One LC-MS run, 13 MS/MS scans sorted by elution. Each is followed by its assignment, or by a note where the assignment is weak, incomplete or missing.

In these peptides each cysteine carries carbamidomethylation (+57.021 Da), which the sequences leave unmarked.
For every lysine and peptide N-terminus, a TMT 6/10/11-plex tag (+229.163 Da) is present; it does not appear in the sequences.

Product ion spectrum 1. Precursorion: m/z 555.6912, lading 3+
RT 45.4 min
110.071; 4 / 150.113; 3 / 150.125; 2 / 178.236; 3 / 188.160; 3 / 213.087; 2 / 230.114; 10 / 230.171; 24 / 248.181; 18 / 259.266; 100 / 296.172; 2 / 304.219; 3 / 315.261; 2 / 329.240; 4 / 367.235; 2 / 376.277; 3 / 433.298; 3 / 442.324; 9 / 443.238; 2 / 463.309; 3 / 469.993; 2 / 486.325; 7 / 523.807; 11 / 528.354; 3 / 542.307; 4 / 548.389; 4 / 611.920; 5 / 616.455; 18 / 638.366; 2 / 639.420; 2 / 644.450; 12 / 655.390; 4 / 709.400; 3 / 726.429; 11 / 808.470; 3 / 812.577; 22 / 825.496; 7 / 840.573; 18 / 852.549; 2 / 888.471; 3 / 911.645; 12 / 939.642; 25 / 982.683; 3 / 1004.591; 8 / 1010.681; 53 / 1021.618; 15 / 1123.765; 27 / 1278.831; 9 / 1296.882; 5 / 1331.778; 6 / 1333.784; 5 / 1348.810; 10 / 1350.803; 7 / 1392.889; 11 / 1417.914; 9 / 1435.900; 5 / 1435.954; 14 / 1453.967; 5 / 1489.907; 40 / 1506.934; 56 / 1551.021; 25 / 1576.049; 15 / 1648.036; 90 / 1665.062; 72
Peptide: GKPVVAIVGRPN 0.99
Ion assignments:
230.114,y2
443.238,y4
542.307,y5
655.390,y6
726.429,y7
825.496,y8
1021.618,y10
644.450,b2
840.573,b4
939.642,b5
1010.681,b6
1123.765,b7
611.920,b8++
1435.954,b10
213.087,y2-NH3
638.366,y6-NH3
709.400,y7-NH3
808.470,y8-NH3
1004.591,y10-NH3
616.455,a2
812.577,a4
911.645,a5
982.683,a6
1665.062,precursor
367.235,internal-PVVA
230.171,tag ion

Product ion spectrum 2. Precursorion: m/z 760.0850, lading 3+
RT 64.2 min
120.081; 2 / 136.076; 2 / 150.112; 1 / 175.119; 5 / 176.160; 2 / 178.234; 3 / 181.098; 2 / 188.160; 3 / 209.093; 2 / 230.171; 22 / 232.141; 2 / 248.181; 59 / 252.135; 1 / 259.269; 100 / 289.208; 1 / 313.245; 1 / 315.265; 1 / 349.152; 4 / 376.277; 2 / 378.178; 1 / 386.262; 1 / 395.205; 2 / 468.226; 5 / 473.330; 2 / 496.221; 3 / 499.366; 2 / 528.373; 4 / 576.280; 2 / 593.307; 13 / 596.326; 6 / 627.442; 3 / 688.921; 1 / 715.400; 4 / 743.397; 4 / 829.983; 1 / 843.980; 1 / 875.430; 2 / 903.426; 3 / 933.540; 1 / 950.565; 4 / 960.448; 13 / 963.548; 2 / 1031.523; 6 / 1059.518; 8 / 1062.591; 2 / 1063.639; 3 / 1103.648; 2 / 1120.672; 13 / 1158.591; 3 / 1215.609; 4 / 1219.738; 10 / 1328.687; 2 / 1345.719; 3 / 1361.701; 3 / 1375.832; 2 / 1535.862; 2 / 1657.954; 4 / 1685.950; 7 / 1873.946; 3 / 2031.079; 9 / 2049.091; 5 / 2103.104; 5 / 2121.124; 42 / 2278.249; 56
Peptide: Q[-17.0265]PASFCGVVGLKPTYGR 0.70 / other 0.30
Ion assignments:
175.119,y1
232.141,y2
395.205,y3
593.307,y5
950.565,y6
1120.672,y8
1219.738,y9
1375.832,y11
1535.862,y12
596.326,b4
743.397,b5
903.426,b6
960.448,b7
1059.518,b8
1158.591,b9
1215.609,b10
1328.687,b11
1685.950,b12
378.178,y3-NH3
576.280,y5-NH3
933.540,y6-NH3
1103.648,y8-NH3
715.400,a5
875.430,a6
1031.523,a8
1657.954,a12
2278.249,precursor
528.373,internal-GLK
627.442,internal-VGLK
120.081,F immonium
136.076,Y immonium
230.171,tag ion

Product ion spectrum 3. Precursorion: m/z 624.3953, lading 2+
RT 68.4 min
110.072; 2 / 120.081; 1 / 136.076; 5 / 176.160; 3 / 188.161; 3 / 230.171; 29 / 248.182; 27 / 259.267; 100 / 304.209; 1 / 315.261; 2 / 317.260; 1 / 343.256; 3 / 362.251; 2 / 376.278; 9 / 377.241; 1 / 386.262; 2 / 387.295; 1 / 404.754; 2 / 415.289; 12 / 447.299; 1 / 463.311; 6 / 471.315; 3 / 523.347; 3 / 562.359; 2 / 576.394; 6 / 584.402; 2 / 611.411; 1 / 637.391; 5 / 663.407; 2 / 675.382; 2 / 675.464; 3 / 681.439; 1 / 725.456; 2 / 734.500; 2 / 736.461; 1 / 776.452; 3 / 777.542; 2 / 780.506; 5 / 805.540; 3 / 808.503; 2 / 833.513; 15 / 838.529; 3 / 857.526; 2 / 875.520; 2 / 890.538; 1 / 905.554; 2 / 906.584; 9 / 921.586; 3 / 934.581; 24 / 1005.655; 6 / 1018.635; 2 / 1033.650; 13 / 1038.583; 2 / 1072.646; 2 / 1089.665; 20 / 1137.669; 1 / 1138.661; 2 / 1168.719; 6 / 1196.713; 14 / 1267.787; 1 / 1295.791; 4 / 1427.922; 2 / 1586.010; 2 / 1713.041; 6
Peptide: LAGITWK selected as M+1 0.85 / other 0.15
Ion assignments:
376.278,y1
562.359,y2
663.407,y3
833.513,y5
343.256,b1
471.315,b3
584.402,b4
315.261,a1
230.171,tag ion

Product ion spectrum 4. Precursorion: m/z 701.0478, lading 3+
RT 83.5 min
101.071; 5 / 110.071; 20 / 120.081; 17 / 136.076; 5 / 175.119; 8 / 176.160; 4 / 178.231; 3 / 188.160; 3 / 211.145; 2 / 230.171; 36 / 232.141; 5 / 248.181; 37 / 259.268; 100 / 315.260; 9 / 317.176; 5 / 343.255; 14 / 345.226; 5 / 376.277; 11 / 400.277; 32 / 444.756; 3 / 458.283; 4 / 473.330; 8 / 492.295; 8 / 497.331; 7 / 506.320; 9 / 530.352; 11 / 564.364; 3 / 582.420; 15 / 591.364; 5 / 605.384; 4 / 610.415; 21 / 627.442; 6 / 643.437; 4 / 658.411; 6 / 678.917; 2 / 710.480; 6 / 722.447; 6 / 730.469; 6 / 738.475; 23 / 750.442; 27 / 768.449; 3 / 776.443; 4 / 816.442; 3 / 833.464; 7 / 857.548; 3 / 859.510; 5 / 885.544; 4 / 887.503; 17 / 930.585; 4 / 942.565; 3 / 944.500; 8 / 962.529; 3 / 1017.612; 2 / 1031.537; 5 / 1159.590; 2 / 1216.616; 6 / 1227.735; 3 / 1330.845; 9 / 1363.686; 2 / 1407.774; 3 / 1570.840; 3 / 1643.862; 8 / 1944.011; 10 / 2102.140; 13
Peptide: LGPLQFGQSQ[-17.0265]GGQVFLGR 0.65 / LGPLQFGQ[-17.0265]SQGGQVFLGR 0.10 / other 0.25
Ion assignments for the first candidate:
175.119,y1
232.141,y2
345.226,y3
492.295,y4
591.364,y5
776.443,y7
833.464,y8
944.500,y9
1031.537,y10
1159.590,y11
1216.616,y12
1363.686,y13
343.255,b1
400.277,b2
497.331,b3
610.415,b4
738.475,b5
885.544,b6
942.565,b7
816.442,y8-NH3
315.260,a1
582.420,a4
710.480,a5
857.548,a6
101.071,Q immonium
120.081,F immonium
230.171,tag ion

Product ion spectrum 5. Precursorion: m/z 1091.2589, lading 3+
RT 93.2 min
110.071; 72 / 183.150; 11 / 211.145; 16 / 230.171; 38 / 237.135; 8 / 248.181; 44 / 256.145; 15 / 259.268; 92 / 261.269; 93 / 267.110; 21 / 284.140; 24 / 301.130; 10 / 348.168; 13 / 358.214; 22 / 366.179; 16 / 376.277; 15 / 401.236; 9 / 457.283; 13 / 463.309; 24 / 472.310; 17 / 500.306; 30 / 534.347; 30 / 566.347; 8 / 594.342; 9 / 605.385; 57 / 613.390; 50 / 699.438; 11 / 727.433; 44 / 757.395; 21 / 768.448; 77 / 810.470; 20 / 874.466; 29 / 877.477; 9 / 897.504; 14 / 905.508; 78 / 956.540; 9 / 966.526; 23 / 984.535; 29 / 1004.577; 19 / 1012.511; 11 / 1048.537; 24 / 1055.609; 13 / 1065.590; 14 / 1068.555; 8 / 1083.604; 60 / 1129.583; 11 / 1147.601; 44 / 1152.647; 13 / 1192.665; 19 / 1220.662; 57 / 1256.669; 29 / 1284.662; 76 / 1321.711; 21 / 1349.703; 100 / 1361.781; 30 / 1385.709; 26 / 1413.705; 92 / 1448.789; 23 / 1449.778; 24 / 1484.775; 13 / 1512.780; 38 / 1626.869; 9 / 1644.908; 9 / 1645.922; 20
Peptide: GNVINM[+15.9949]SSVHEVIPWPLFVHYAASK selected as M+2 0.99
Ion assignments:
376.277,y1
463.309,y2
534.347,y3
605.385,y4
768.448,y5
905.508,y6
1004.577,y7
1361.781,y10
1644.908,y12
401.236,b2
500.306,b3
613.390,b4
727.433,b5
874.466,b6
1048.537,b8
1147.601,b9
1284.662,b10
1413.705,b11
1512.780,b12
810.470,b6-CH4SO
897.504,b7-CH4SO
984.535,b8-CH4SO
1083.604,b9-CH4SO
1129.583,b9-H2O
1220.662,b10-CH4SO
1349.703,b11-CH4SO
472.310,a3
699.438,a5
1256.669,a10
1385.709,a11
1484.775,a12
183.150,internal-IP-CO
211.145,internal-IP
237.135,internal-VH
256.145,internal-PW-CO
267.110,internal-HE
284.140,internal-PW
301.130,internal-HY
348.168,internal-VHE-H2O
358.214,internal-PLF
366.179,internal-VHE
457.283,internal-PLFV
594.342,internal-PLFVH
110.071,H immonium
230.171,tag ion
1645.922,y12 iso1

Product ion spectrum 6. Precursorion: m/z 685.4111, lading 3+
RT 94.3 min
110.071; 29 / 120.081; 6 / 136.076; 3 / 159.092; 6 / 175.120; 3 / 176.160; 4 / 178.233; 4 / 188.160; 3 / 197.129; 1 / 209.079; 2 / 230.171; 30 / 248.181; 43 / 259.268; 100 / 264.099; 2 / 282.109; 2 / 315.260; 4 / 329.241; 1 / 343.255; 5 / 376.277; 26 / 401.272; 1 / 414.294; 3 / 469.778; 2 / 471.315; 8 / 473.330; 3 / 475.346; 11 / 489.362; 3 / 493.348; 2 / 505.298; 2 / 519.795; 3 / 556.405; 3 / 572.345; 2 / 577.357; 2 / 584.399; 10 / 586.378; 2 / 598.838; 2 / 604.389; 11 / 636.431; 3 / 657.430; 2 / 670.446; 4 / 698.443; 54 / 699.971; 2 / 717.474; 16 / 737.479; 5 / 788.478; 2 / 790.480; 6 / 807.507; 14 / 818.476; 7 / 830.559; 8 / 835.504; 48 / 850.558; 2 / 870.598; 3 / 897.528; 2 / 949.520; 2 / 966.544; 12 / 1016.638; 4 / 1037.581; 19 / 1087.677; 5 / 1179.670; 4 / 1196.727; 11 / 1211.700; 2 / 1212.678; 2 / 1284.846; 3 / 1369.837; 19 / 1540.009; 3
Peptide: IAGINHMAWLLEVK selected as M+1 0.99
Ion assignments:
376.277,y1
475.346,y2
604.389,y3
717.474,y4
830.559,y5
1016.638,y6
1087.677,y7
343.255,b1
414.294,b2
471.315,b3
584.399,b4
698.443,b5
835.504,b6
966.544,b7
1037.581,b8
586.378,y3-H2O
818.476,b6-NH3
949.520,b7-NH3
315.260,a1
556.405,a4
670.446,a5
807.507,a6
110.071,H immonium
159.092,W immonium
230.171,tag ion

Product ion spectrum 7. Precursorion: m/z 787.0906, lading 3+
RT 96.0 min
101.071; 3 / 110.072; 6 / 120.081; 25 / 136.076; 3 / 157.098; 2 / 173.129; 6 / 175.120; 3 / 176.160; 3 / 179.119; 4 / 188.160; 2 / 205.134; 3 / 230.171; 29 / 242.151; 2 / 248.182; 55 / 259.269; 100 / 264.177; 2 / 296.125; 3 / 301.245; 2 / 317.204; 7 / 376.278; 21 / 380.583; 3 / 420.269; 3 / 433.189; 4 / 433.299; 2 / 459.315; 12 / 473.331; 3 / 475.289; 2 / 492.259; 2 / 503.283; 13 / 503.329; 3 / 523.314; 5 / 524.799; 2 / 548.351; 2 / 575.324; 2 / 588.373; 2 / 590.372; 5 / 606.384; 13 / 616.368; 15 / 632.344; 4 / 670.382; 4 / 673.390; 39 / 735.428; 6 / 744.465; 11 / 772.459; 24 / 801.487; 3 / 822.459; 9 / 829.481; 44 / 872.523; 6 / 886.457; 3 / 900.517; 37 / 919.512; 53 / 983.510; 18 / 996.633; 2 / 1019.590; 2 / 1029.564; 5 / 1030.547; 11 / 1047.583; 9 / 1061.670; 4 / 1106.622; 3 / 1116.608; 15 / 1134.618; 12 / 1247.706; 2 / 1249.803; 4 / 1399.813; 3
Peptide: SWIGVGAFSIQPSEFM[+15.9949]K selected as M+1 0.98
Ion assignments:
376.278,y1
523.314,y2
670.382,y3
886.457,y5
983.510,y6
492.259,y6++
317.204,b1
503.283,b2
616.368,b3
673.390,b4
772.459,b5
829.481,b6
900.517,b7
1047.583,b8
1134.618,b9
1247.706,b10
459.315,y2-CH4SO
606.384,y3-CH4SO
735.428,y4-CH4SO
822.459,y5-CH4SO
919.512,y6-CH4SO
1116.608,b9-H2O
475.289,a2
588.373,a3
744.465,a5
801.487,a6
872.523,a7
1019.590,a8
1106.622,a9
157.098,internal-GV
242.151,internal-IQ
101.071,Q immonium
120.081,F immonium
230.171,tag ion

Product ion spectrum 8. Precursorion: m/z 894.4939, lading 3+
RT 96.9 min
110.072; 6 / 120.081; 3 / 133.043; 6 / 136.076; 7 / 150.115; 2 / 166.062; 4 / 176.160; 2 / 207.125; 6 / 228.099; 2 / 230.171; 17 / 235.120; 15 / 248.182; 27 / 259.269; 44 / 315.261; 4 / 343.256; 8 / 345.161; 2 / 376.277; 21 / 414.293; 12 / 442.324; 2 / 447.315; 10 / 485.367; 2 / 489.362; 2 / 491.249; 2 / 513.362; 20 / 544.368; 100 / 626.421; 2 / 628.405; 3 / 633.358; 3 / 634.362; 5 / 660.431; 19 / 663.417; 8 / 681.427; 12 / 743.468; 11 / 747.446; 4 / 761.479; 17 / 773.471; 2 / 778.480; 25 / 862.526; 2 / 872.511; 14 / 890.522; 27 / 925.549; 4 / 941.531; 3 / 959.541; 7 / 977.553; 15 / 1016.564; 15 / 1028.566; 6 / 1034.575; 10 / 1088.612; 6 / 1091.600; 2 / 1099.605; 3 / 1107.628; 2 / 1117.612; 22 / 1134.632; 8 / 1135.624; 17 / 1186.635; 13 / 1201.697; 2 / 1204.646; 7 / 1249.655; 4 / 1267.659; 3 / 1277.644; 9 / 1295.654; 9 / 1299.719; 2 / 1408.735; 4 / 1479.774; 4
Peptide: IAVFTESGTCLAIYFPHPAK selected as M+1 0.99
Ion assignments:
376.277,y1
447.315,y2
544.368,y3
681.427,y4
778.480,y5
925.549,y6
1088.612,y7
1201.697,y8
343.256,b1
414.293,b2
513.362,b3
660.431,b4
761.479,b5
890.522,b6
977.553,b7
1034.575,b8
1135.624,b9
1295.654,b10
1408.735,b11
1479.774,b12
663.417,y4-H2O
743.468,b5-H2O
872.511,b6-H2O
959.541,b7-H2O
1016.564,b8-H2O
1117.612,b9-H2O
1277.644,b10-H2O
315.261,a1
485.367,a3
862.526,a6
1107.628,a9
1267.659,a10
207.125,internal-PH-CO
235.120,internal-PH
345.161,internal-CLA
110.072,H immonium
120.081,F immonium
133.043,C(cam) immonium
136.076,Y immonium
230.171,tag ion

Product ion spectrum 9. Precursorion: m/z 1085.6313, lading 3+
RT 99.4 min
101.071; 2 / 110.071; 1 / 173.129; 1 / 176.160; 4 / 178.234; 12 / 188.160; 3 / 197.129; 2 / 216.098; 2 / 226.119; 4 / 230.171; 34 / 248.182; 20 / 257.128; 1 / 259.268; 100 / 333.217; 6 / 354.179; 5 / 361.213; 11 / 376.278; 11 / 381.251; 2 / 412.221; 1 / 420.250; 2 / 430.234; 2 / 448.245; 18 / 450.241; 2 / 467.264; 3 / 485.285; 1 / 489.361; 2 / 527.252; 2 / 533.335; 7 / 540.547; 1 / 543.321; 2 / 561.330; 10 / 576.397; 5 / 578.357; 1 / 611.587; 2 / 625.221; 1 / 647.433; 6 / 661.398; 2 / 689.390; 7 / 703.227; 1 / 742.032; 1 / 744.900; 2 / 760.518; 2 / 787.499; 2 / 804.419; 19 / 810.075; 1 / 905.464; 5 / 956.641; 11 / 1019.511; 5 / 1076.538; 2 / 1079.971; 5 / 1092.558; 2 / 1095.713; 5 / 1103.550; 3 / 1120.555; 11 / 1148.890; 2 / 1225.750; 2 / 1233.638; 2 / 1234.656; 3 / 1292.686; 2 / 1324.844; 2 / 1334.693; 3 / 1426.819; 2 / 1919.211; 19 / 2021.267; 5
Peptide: MSIQDTNTITPQQLINIRPVIASIK selected as M+2 0.95
Ion assignments:
376.278,y1
489.361,y2
576.397,y3
647.433,y4
760.518,y5
956.641,y7
1919.211,y15
361.213,b1
448.245,b2
561.330,b3
689.390,b4
804.419,b5
905.464,b6
1019.511,b7
1120.555,b8
1233.638,b9
1334.693,b10
1095.713,y8-NH3
430.234,b2-H2O
543.321,b3-H2O
333.217,a1
420.250,a2
533.335,a3
661.398,a4
1092.558,a8
197.129,internal-PV
216.098,internal-TN
226.119,internal-PQ
257.128,internal-QQ
354.179,internal-PQQ
381.251,internal-PVIA
467.264,internal-PQQL
101.071,Q immonium
230.171,tag ion

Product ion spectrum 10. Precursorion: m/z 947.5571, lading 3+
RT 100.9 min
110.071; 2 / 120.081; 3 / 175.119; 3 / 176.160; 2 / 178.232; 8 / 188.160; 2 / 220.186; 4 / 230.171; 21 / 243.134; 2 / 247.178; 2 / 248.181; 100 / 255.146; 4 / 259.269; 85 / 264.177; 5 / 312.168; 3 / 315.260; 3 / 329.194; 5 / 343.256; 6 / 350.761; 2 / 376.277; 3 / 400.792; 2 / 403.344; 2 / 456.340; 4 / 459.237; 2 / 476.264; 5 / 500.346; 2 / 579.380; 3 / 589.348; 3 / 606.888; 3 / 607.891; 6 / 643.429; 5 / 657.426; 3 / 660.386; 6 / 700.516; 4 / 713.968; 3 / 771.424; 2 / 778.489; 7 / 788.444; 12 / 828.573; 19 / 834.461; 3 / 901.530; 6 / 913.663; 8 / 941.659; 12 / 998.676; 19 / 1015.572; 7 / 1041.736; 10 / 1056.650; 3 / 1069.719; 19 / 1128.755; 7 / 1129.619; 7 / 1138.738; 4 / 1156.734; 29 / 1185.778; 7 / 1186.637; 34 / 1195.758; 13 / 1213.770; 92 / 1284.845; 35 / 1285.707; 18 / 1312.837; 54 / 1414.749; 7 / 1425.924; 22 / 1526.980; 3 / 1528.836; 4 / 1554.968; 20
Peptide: LKQLGASGVLEVGNNIQAIFGPR selected as M+1 0.99
Ion assignments:
175.119,y1
329.194,y3
476.264,y4
589.348,y5
660.386,y6
788.444,y7
901.530,y8
1015.572,y9
1129.619,y10
1186.637,y11
1285.707,y12
1414.749,y13
343.256,b1
700.516,b2
350.761,b2++
828.573,b3
941.659,b4
998.676,b5
1069.719,b6
1213.770,b8
1312.837,b9
1425.924,b10
1554.968,b11
255.146,y2-NH3
312.168,y3-NH3
459.237,y4-NH3
771.424,y7-NH3
1138.738,b7-H2O
1195.758,b8-H2O
315.260,a1
913.663,a4
1185.778,a8
1284.845,a9
1526.980,a11
243.134,internal-LE
120.081,F immonium
230.171,tag ion

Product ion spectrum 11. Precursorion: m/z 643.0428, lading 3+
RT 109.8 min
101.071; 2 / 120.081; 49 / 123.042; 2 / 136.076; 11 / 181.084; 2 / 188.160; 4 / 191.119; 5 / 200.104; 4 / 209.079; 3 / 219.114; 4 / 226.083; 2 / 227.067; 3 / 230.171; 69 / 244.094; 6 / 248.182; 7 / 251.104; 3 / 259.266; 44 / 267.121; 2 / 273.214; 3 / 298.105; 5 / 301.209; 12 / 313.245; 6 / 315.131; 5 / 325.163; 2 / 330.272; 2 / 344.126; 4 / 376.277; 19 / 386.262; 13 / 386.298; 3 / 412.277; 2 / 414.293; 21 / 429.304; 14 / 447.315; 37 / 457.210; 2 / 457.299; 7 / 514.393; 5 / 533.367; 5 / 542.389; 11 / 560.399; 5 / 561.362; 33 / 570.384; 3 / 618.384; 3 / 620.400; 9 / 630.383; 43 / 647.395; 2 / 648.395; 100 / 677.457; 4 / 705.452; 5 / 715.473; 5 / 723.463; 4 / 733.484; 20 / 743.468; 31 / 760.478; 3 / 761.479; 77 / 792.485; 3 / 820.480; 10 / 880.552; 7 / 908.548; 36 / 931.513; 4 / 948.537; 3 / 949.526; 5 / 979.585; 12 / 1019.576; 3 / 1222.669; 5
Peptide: ALFSIFAQD[-18.0106]YLAK 0.70 / other 0.30
Ion assignments:
376.277,y1
447.315,y2
560.399,y3
723.463,y4
820.480,y5
948.537,y6
1019.576,y7
301.209,b1
414.293,b2
561.362,b3
648.395,b4
761.479,b5
908.548,b6
979.585,b7
429.304,y2-H2O
542.389,y3-H2O
705.452,y4-H2O
931.513,y6-NH3
630.383,b4-H2O
743.468,b5-H2O
273.214,a1
386.298,a2
533.367,a3
620.400,a4
733.484,a5
880.552,a6
191.119,internal-FA-CO
200.104,internal-AQ
219.114,internal-FA
226.083,internal-QD[-18.0106]
101.071,Q immonium
120.081,F immonium
136.076,Y immonium
230.171,tag ion

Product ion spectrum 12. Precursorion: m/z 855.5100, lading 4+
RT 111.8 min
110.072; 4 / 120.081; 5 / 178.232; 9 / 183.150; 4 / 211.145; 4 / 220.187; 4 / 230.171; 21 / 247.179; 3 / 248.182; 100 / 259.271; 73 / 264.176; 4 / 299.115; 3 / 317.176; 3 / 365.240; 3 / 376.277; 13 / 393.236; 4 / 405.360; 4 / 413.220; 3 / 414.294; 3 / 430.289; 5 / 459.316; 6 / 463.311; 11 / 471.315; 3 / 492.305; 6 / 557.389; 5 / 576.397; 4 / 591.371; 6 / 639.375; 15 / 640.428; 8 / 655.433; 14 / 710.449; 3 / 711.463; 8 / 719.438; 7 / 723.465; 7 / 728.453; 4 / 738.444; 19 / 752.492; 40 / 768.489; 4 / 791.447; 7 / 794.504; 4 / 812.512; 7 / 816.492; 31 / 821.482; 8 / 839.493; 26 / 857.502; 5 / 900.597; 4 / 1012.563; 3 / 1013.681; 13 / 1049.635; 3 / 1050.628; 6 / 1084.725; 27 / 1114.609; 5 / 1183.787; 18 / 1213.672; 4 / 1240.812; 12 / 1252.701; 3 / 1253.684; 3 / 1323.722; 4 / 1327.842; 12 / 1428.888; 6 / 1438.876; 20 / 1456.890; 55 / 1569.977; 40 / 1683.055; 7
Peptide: KAEIIAVGSELLLGQIAN[+0.9840]TNAQFISK selected as M+2 0.45 / KAEIIAVGSELLLGQIANTN[+0.9840]AQFISK selected as M+2 0.25 / KAEIIAVGSELLLGQIANTNAQFISK selected as M+3 0.10 / KAEIIAVGSELLLGQIANTNAQ[+0.9840]FISK selected as M+2 0.10
Ion assignments for the first candidate:
376.277,y1
463.311,y2
576.397,y3
723.465,y4
1323.722,y10
900.597,b4
1013.681,b5
1084.725,b6
1183.787,b7
1240.812,b8
1327.842,b9
1456.890,b10
1569.977,b11
1683.055,b12
1438.876,b10-H2O
1428.888,a10
120.081,F immonium
230.171,tag ion

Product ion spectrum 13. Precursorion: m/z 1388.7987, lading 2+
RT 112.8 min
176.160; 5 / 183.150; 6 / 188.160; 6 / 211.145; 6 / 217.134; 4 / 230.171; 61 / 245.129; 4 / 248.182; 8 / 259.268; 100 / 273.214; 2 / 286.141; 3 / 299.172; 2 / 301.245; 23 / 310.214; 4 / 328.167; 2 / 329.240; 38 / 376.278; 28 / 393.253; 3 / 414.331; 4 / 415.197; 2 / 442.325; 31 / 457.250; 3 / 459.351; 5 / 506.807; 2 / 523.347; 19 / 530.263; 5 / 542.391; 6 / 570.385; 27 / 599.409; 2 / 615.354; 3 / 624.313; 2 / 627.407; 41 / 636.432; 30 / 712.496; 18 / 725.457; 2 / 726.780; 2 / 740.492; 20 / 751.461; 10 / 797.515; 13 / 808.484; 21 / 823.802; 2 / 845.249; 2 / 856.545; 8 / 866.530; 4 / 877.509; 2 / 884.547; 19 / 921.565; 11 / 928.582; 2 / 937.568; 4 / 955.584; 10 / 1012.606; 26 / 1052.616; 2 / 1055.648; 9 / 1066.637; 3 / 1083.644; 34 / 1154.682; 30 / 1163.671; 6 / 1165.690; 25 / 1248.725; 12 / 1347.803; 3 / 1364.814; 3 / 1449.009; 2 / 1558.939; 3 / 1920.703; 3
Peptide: VLQGIGSAGAAPIVM[+15.9949]PFIGDLFK selected as M+1 0.99
Ion assignments:
376.278,y1
523.347,y2
636.432,y3
751.461,y4
808.484,y5
921.565,y6
1165.690,y8
329.240,b1
442.325,b2
570.385,b3
627.407,b4
740.492,b5
797.515,b6
884.547,b7
955.584,b8
1012.606,b9
1083.644,b10
1154.682,b11
1364.814,b13
1248.725,y9-CH4SO
866.530,b7-H2O
937.568,b8-H2O
1347.803,b13-NH3
301.245,a1
414.331,a2
542.391,a3
599.409,a4
712.496,a5
1055.648,a10
183.150,internal-PI-CO
211.145,internal-PI
217.134,internal-PF-CO
245.129,internal-PF
286.141,internal-IGD
299.172,internal-LQG
310.214,internal-PIV
457.250,internal-PIVM[+15.9949]
530.263,internal-PFIGD
230.171,tag ion

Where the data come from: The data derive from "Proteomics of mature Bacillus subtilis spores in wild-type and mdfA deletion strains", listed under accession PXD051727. In terms of species, the sample is from Bacillus subtilis PY79. Conditions of this sample: strain: PY79; material: mature spores; extract: high pH reversed-phase peptide fraction; fraction: 8. Protease used: trypsin. These spectra were measured on Orbitrap Fusion.